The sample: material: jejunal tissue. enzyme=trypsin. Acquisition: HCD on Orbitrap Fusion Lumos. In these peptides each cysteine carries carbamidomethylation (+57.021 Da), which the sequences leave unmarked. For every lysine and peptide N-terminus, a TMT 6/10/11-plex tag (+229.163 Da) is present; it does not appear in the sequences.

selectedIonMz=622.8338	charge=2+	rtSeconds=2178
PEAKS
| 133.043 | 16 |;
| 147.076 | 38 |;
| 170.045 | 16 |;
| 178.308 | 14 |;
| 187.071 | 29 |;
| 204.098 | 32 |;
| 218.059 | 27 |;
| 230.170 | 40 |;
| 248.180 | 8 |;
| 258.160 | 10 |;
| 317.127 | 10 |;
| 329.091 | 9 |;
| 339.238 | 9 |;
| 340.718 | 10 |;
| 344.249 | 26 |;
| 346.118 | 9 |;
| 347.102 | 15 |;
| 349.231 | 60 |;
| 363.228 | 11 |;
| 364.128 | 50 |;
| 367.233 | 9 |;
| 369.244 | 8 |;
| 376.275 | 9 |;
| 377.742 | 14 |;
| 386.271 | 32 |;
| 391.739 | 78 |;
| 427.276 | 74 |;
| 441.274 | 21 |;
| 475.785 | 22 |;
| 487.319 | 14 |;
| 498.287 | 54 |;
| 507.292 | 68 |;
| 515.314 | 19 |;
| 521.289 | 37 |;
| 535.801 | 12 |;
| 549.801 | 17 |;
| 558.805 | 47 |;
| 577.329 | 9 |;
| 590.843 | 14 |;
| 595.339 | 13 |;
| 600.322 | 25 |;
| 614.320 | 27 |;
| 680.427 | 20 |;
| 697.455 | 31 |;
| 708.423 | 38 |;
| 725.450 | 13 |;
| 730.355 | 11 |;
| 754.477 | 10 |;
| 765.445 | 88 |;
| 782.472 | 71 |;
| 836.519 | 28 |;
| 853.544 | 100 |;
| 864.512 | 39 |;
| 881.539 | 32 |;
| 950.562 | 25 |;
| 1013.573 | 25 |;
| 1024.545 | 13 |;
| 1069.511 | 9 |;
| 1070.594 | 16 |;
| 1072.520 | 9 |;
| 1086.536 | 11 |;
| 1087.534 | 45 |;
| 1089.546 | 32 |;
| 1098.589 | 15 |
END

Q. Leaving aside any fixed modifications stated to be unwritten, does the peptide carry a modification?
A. None.

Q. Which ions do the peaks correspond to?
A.
133.043  imm(C(cam))
147.076  y1
187.071  y2-NH3
204.098  y2
218.059  internal-CG
230.170  cleaved tag
317.127  internal-GVC
346.118  y3-H2O
347.102  y3-NH3
363.228  b4++
364.128  y3
367.233  internal-PIGV
386.271  b1
391.739  b5++
441.274  b6++
487.319  a2
498.287  b2-NH3
515.314  b2
521.289  b7++
549.801  b8++
595.339  b3-NH3
614.320  parent-NH3++
697.455  a4
708.423  b4-NH3
725.450  b4
730.355  y7
754.477  a5
765.445  b5-NH3
782.472  b5
853.544  a6
864.512  b6-NH3
881.539  b6
1024.545  b7-NH3
1070.594  a8
1098.589  b8

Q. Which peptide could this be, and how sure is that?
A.
1) REPIGVCGQ (99%)

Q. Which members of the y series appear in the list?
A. y1, y2, y3 and y7.